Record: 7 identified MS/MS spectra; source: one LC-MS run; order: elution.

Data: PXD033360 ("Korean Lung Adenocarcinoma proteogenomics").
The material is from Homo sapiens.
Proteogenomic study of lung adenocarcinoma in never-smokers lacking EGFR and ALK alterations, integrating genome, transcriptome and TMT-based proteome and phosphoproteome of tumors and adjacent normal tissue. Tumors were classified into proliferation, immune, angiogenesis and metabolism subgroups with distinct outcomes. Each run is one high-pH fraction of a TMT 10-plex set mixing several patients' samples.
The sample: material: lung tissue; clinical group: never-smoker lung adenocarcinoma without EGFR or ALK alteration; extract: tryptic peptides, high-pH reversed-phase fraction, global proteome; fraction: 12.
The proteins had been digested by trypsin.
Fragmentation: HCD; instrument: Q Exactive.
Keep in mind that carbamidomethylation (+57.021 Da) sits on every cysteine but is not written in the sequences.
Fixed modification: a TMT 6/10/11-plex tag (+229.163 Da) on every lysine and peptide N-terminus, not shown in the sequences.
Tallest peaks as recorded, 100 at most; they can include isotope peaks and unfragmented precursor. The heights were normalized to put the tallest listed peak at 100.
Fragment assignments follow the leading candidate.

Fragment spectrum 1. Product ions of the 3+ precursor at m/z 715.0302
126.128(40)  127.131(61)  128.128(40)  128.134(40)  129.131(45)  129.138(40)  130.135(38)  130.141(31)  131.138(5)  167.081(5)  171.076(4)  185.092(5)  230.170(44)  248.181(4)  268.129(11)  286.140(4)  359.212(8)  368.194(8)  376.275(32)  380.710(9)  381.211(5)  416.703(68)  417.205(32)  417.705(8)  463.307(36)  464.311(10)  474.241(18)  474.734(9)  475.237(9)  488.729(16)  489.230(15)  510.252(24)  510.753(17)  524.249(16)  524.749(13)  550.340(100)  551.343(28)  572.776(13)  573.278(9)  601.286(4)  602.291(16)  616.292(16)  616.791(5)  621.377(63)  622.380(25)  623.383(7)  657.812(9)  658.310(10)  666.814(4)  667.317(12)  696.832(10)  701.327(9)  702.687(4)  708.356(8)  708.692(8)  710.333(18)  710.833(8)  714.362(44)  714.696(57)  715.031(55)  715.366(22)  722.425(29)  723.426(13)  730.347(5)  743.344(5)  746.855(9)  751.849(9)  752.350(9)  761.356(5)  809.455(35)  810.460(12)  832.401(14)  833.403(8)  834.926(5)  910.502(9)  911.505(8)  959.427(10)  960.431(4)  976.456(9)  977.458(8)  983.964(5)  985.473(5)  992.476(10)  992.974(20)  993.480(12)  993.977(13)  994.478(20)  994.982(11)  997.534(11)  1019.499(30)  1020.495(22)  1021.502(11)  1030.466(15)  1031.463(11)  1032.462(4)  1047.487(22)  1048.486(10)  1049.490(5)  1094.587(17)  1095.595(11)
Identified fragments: 376.28 (y(1) +K), 463.31 (y(2) +S), 550.34 (y(3) +S), 621.38 (y(4) +A), 722.43 (y(5) +T), 809.46 (y(6) +S), 910.50 (y(7) +T), 997.53 (y(8) +S), 1094.59 (y(9) +P), 359.21 (b(1) +E), 474.24 (b(2) +D), 832.40 (b(5) +RSD), 416.70 (b(5)^2), 976.46 (b(7) +GS), 488.73 (b(7)^2), 1047.49 (b(8) +A), 524.25 (b(8)^2), 572.78 (b(9)^2 +P), 616.29 (b(10)^2 +S), 666.81 (b(11)^2 +T), 710.33 (b(12)^2 +S), 959.43 (b(7)-NH3), 1030.47 (b(8)-NH3), 657.81 (b(11)-H2O^2), 701.33 (b(12)-H2O^2), 751.85 (b(13)-H2O^2), 1019.50 (a(8)), 708.36 (p-H2O^3), 714.36 (p^3), 167.08 (int(PS-H2O)), 185.09 (int(PS)), 268.13 (int(PST-H2O)), 286.14 (int(PST)), 230.17 (tag ion), 126.13 (reporter), 127.13 (reporter), 128.13 (reporter), 128.13 (reporter), 129.13 (reporter), 129.14 (reporter), 130.14 (reporter), 130.14 (reporter), 131.14 (reporter), 417.21 (b(5)^2 M+1), 417.71 (b(5)^2 M+2), 464.31 (y(2) M+1), 489.23 (b(7)^2 M+1), 524.75 (b(8)^2 M+1), 551.34 (y(3) M+1), 573.28 (b(9)^2 M+1), 616.79 (b(10)^2 M+1), 622.38 (y(4) M+1), 623.38 (y(4) M+2), 658.31 (b(11)-H2O^2 M+1), 667.32 (b(11)^2 M+1), 708.69 (p-H2O^3 M+1), 710.83 (b(12)^2 M+1), 714.70 (p^3 M+1), 715.03 (p^3 M+2), 715.37 (p^3 M+3), 723.43 (y(5) M+1), 752.35 (b(13)-H2O^2 M+1), 810.46 (y(6) M+1), 833.40 (b(5) M+1), 911.51 (y(7) M+1), 960.43 (b(7)-NH3 M+1), 977.46 (b(7) M+1), 1020.50 (a(8) M+1), 1021.50 (a(8) M+2), 1031.46 (b(8)-NH3 M+1), 1032.46 (b(8)-NH3 M+2), 1048.49 (b(8) M+1), 1049.49 (b(8) M+2), 1095.60 (y(9) M+1)
Assignment: EDRSDGSAPSTSTASSK via the M+2 peak
Assignment confidence: 99%
Matched intensity: 86%; Protein: RNA-binding protein 15 (RBM15, Q96T37); Protein positions: 746-762

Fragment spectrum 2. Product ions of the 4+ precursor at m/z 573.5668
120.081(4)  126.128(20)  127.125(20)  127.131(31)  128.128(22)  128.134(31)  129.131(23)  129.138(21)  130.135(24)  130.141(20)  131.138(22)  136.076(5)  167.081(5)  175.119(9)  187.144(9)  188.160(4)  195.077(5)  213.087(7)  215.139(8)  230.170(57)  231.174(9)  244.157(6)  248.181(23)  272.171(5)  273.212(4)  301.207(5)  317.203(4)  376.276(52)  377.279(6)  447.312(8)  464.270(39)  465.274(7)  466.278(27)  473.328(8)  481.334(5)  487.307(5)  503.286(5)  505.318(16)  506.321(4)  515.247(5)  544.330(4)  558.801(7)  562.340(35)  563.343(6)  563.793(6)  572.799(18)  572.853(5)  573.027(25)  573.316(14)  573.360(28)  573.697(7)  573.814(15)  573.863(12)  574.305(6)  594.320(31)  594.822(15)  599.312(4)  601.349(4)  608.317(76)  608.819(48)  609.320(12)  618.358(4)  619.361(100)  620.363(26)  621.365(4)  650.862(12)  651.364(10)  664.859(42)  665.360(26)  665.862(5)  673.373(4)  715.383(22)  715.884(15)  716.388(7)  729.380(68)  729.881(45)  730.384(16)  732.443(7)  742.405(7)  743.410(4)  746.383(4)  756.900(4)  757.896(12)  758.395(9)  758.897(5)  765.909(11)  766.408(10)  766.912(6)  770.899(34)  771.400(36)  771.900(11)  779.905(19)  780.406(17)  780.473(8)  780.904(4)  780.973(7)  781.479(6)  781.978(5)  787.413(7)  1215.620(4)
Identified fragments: 376.28 (y(1) +K), 505.32 (y(2) +E), 562.34 (y(3) +G), 619.36 (y(4) +G), 732.44 (y(5) +L), 301.21 (b(1) +A), 1215.62 (b(10)), 608.32 (b(10)^2), 664.86 (b(11)^2 +L), 729.38 (b(12)^2 +E), 779.91 (b(13)^2 +T), 487.31 (y(2)-H2O), 244.16 (y(2)-H2O^2), 544.33 (y(3)-H2O), 601.35 (y(4)-H2O), 757.90 (y(13)-NH3^2), 742.41 (b(5)-NH3), 563.79 (b(9)-H2O^2), 599.31 (b(10)-H2O^2), 770.90 (b(13)-H2O^2), 273.21 (a(1)), 573.32 (p^4), 187.14 (int(TL-CO)), 215.14 (int(TL)), 230.17 (tag ion), 126.13 (reporter), 127.13 (reporter), 127.13 (reporter), 128.13 (reporter), 128.13 (reporter), 129.13 (reporter), 129.14 (reporter), 130.14 (reporter), 130.14 (reporter), 131.14 (reporter), 231.17 (tag ion M+1), 377.28 (y(1) M+1), 506.32 (y(2) M+1), 563.34 (y(3) M+1), 608.82 (b(10)^2 M+1), 609.32 (b(10)^2 M+2), 620.36 (y(4) M+1), 621.37 (y(4) M+2), 665.36 (b(11)^2 M+1), 665.86 (b(11)^2 M+2), 729.88 (b(12)^2 M+1), 730.38 (b(12)^2 M+2), 743.41 (b(5)-NH3 M+1), 758.40 (y(13)-NH3^2 M+1), 758.90 (y(13)-NH3^2 M+2), 771.40 (b(13)-H2O^2 M+1), 771.90 (b(13)-H2O^2 M+2), 780.41 (b(13)^2 M+1), 780.90 (b(13)^2 M+2)
Assignment: ASQSRPNSSALETLGGEK via the M+1 peak
Assignment confidence: 99%
Matched intensity: 70%; Protein: Serine/threonine-protein kinase 10 (STK10, O94804); Protein positions: 447-464

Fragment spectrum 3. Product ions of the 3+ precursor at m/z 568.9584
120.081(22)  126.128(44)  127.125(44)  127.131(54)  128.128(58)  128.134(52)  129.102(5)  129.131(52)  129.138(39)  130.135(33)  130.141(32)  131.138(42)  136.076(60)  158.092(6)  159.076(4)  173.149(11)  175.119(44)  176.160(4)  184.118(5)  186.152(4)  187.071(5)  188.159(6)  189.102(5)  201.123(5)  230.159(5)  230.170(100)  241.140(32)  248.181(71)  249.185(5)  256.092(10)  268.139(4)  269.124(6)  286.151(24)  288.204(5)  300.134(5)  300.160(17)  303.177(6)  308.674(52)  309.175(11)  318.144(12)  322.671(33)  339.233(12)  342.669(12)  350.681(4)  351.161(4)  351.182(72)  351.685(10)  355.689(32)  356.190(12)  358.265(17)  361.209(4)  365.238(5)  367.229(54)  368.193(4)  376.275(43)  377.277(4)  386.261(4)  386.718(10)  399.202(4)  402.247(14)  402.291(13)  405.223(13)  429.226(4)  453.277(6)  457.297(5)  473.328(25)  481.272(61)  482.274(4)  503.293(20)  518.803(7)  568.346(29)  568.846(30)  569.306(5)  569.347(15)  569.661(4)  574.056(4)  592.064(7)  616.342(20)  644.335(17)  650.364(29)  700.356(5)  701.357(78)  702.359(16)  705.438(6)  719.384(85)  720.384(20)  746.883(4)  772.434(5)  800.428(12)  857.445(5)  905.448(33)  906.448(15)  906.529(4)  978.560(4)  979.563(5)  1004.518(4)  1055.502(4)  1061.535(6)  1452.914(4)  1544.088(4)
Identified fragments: 175.12 (y(1) +R), 303.18 (y(2) +Q), 402.25 (y(3) +V), 503.29 (y(4) +T), 650.36 (y(5) +F), 719.38 (y(6) +S[Dehydrated]), 905.45 (y(8) +GE), 1004.52 (y(9) +V), 1061.54 (y(10) +G), 367.23 (b(1) +H), 184.12 (b(1)^2), 481.27 (b(2) +N), 241.14 (b(2)^2), 644.34 (b(3) +Y), 322.67 (b(3)^2), 701.36 (b(4) +G), 351.18 (b(4)^2), 800.43 (b(5) +V), 857.45 (b(6) +G), 429.23 (b(6)^2), 1055.50 (b(8) +ES[Dehydrated]), 158.09 (y(1)-NH3), 286.15 (y(2)-NH3), 342.67 (b(4)-NH3^2), 339.23 (a(1)), 453.28 (a(2)), 616.34 (a(3)), 772.43 (a(5)), 159.08 (int(GE-CO)), 187.07 (int(GE)), 201.12 (int(TV)), 256.09 (int(GES[Dehydrated])), 300.13 (int(S[Dehydrated]FT-H2O)), 318.14 (int(S[Dehydrated]FT)), 120.08 (imm F), 136.08 (imm Y), 230.17 (tag ion), 126.13 (reporter), 127.13 (reporter), 127.13 (reporter), 128.13 (reporter), 128.13 (reporter), 129.13 (reporter), 129.14 (reporter), 130.14 (reporter), 130.14 (reporter), 131.14 (reporter), 351.69 (b(4)^2 M+1), 482.27 (b(2) M+1), 702.36 (b(4) M+1), 720.38 (y(6) M+1), 906.45 (y(8) M+1)
Assignment: HNYGVGES[Dehydrated]FTVQR
Assignment confidence: 90%
Precursor error: -2.9 ppm; Matched intensity: 73%

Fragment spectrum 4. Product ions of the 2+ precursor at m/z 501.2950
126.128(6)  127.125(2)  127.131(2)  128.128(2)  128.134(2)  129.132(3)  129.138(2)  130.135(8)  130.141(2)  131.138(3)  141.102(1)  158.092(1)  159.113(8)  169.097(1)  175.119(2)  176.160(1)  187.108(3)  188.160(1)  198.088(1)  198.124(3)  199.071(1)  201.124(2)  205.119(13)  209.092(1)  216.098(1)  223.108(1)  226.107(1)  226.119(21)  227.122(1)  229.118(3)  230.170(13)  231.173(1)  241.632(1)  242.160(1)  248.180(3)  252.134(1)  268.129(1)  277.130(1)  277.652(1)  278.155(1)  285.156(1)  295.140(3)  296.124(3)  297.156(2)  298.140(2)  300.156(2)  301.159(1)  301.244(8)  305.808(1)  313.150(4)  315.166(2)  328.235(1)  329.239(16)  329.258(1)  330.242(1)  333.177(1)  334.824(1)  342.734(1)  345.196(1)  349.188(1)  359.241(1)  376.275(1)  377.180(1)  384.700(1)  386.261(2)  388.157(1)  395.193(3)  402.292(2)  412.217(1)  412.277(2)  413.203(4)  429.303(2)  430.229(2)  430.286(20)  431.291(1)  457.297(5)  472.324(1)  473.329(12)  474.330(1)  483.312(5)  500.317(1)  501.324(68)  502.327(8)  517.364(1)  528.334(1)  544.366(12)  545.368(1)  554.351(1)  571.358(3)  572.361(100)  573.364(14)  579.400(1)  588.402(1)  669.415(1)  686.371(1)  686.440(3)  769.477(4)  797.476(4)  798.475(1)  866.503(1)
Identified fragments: 205.12 (y(2) +SV), 333.18 (y(3) +Q), 430.23 (y(4) +P), 329.24 (b(1) +V), 430.29 (b(2) +T), 572.36 (b(4) +AA), 669.42 (b(5) +P), 797.48 (b(6) +Q), 187.11 (y(2)-H2O), 315.17 (y(3)-H2O), 412.22 (y(4)-H2O), 413.20 (y(4)-NH3), 412.28 (b(2)-H2O), 483.31 (b(3)-H2O), 554.35 (b(4)-H2O), 301.24 (a(1)), 402.29 (a(2)), 473.33 (a(3)), 544.37 (a(4)), 769.48 (a(6)), 141.10 (int(AP-CO)), 169.10 (int(AP)), 198.09 (int(QS-H2O)), 198.12 (int(PQ-CO)), 216.10 (int(QS)), 226.12 (int(PQ)), 295.14 (int(PQS-H2O)), 297.16 (int(APQ)), 313.15 (int(PQS)), 230.17 (tag ion), 126.13 (reporter), 127.13 (reporter), 127.13 (reporter), 128.13 (reporter), 128.13 (reporter), 129.13 (reporter), 129.14 (reporter), 130.14 (reporter), 130.14 (reporter), 131.14 (reporter), 227.12 (int(PQ) M+1), 231.17 (tag ion M+1), 330.24 (b(1) M+1), 431.29 (b(2) M+1), 474.33 (a(3) M+1), 545.37 (a(4) M+1), 573.36 (b(4) M+1), 798.48 (b(6) M+1)
Assignment: VTAAPQSV
Assignment confidence: 90%
Precursor error: -0.2 ppm; Matched intensity: 69%; Protein: Alpha-2-macroglobulin (A2M, P01023); Protein positions: 587-594

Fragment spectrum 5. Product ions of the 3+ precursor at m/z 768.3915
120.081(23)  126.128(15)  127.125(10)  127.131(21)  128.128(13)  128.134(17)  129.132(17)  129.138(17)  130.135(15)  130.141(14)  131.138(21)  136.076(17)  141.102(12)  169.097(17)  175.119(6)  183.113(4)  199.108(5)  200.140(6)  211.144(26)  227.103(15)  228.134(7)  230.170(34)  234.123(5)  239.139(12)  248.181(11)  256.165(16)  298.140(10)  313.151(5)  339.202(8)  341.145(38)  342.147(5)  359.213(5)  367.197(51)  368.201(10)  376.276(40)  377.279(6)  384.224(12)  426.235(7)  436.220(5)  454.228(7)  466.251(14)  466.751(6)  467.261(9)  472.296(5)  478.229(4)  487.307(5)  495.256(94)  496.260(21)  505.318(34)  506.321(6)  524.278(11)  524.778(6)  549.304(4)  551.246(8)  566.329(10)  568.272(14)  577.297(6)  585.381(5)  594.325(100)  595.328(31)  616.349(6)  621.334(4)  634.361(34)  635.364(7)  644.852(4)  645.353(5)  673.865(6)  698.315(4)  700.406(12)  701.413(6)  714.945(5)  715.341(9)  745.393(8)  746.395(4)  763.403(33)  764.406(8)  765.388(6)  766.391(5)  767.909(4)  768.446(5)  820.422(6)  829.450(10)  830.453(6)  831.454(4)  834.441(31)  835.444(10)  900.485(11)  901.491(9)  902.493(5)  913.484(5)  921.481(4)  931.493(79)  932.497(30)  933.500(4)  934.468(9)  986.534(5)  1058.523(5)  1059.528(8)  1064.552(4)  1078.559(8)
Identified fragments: 175.12 (y(1) +R), 524.28 (y(4) +YVS), 621.33 (y(5) +P), 765.39 (y(7) +GS), 921.48 (y(9) +GV), 359.21 (b(1) +E), 472.30 (b(2) +I), 585.38 (b(3) +L), 700.41 (b(4) +D), 829.45 (b(5) +E), 900.49 (b(6) +A), 746.40 (p-CH4SO^3), 136.08 (imm Y), 230.17 (tag ion), 126.13 (reporter), 127.13 (reporter), 127.13 (reporter), 128.13 (reporter), 128.13 (reporter), 129.13 (reporter), 129.14 (reporter), 130.14 (reporter), 130.14 (reporter), 131.14 (reporter), 701.41 (b(4) M+1), 766.39 (y(7) M+1), 830.45 (b(5) M+1), 831.45 (b(5) M+2), 901.49 (b(6) M+1), 902.49 (b(6) M+2)
Assignment: EILDEAYVM[Oxidation]AGVGSPYVSR via the M+2 peak
Assignment confidence: 90%
Matched intensity: 23%; Protein: Receptor tyrosine-protein kinase erbB-2 (ERBB2, P04626); Protein positions: 766-784

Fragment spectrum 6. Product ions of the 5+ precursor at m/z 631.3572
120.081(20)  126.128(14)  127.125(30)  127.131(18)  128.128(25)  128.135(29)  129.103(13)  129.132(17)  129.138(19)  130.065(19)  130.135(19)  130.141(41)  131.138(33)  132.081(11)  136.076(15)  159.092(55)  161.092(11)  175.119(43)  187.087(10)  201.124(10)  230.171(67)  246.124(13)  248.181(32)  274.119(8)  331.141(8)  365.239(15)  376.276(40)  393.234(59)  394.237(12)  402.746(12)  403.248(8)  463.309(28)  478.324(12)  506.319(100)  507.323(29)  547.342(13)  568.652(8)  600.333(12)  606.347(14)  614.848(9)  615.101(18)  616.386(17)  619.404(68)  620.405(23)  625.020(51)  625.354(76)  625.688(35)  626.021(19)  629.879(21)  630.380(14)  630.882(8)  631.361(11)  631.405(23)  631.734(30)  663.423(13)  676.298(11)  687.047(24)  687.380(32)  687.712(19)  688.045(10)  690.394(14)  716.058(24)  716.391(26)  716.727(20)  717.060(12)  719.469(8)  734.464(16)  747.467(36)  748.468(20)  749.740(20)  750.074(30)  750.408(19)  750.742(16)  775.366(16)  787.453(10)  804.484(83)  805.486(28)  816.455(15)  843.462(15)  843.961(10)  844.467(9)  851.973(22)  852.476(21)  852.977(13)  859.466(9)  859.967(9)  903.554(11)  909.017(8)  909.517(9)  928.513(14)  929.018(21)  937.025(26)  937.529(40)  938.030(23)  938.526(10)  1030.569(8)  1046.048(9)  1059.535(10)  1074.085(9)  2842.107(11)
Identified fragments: 175.12 (y(1) +R), 690.39 (y(6)), 851.97 (y(13)^2), 937.03 (y(15)^2 +GL), 625.02 (y(15)^3), 687.05 (y(16)^3 +W), 716.06 (y(17)^3 +S), 749.74 (y(18)^3 +T), 393.23 (b(1) +Y), 506.32 (b(2) +I), 619.40 (b(3) +L), 747.47 (b(4) +Q), 804.48 (b(5) +G), 903.55 (b(6) +V), 843.46 (y(13)-NH3^2), 928.51 (y(15)-NH3^2), 787.45 (b(5)-NH3), 365.24 (a(1)), 478.32 (a(2)), 719.47 (a(4)), 201.12 (int(VT)), 246.12 (int(SW-CO)), 274.12 (int(SW)), 331.14 (int(SWG)), 136.08 (imm Y), 159.09 (imm W), 230.17 (tag ion), 126.13 (reporter), 127.13 (reporter), 127.13 (reporter), 128.13 (reporter), 128.14 (reporter), 129.13 (reporter), 129.14 (reporter), 130.14 (reporter), 130.14 (reporter), 131.14 (reporter), 394.24 (b(1) M+1), 507.32 (b(2) M+1), 620.41 (b(3) M+1), 625.35 (y(15)^3 M+1), 625.69 (y(15)^3 M+2), 626.02 (y(15)^3 M+3), 687.38 (y(16)^3 M+1), 687.71 (y(16)^3 M+2), 688.05 (y(16)^3 M+3), 716.39 (y(17)^3 M+1), 716.73 (y(17)^3 M+2), 717.06 (y(17)^3 M+3), 748.47 (b(4) M+1), 750.07 (y(18)^3 M+1), 750.41 (y(18)^3 M+2), 750.74 (y(18)^3 M+3), 805.49 (b(5) M+1), 843.96 (y(13)-NH3^2 M+1), 844.47 (y(13)-NH3^2 M+2), 852.48 (y(13)^2 M+1), 852.98 (y(13)^2 M+2), 929.02 (y(15)-NH3^2 M+1), 937.53 (y(15)^2 M+1), 938.03 (y(15)^2 M+2), 938.53 (y(15)^2 M+3)
Assignment: YILQGVTSWGLGCARPNKPGVYVR via the M+3 peak
Assignment confidence: 99%
Matched intensity: 75%; Protein: Plasminogen (PLG, P00747); Protein positions: 772-795

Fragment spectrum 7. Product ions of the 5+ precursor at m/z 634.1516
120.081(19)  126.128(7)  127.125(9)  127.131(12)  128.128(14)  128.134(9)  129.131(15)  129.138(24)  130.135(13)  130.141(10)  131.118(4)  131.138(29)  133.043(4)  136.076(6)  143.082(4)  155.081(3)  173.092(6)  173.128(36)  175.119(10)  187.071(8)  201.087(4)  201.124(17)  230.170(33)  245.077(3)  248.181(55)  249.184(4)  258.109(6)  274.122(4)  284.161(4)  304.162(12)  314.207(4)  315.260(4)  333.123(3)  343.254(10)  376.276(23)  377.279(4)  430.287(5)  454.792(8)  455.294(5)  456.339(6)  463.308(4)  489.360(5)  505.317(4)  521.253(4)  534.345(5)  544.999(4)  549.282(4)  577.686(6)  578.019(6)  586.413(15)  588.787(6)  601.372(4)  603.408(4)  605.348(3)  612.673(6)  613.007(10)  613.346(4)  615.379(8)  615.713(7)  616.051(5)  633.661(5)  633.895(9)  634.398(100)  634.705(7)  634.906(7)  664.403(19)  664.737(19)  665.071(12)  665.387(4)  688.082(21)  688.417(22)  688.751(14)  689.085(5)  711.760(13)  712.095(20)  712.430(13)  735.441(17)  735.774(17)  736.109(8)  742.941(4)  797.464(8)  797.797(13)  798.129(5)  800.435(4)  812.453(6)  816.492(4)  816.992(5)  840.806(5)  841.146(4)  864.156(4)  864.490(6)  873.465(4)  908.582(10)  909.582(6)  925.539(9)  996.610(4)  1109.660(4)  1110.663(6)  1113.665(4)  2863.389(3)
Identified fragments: 376.28 (y(1) +K), 489.36 (y(2) +L), 586.41 (y(3) +P), 908.58 (y(6) +PPQ), 454.79 (y(6)^2), 601.37 (y(8)^2 +HR), 430.29 (b(2) +SL), 120.08 (imm F), 133.04 (imm C(cam)), 230.17 (tag ion), 126.13 (reporter), 127.13 (reporter), 127.13 (reporter), 128.13 (reporter), 128.13 (reporter), 129.13 (reporter), 129.14 (reporter), 130.14 (reporter), 130.14 (reporter), 131.14 (reporter), 377.28 (y(1) M+1), 455.29 (y(6)^2 M+1), 909.58 (y(6) M+1)
Assignment: SLLCTAEGEAAAFLVSNHRPPQPLK via the M+2 peak
Assignment confidence: 90%
Matched intensity: 28%; Protein: Carbonic anhydrase 13 (CA13, Q8N1Q1); Protein positions: 229-253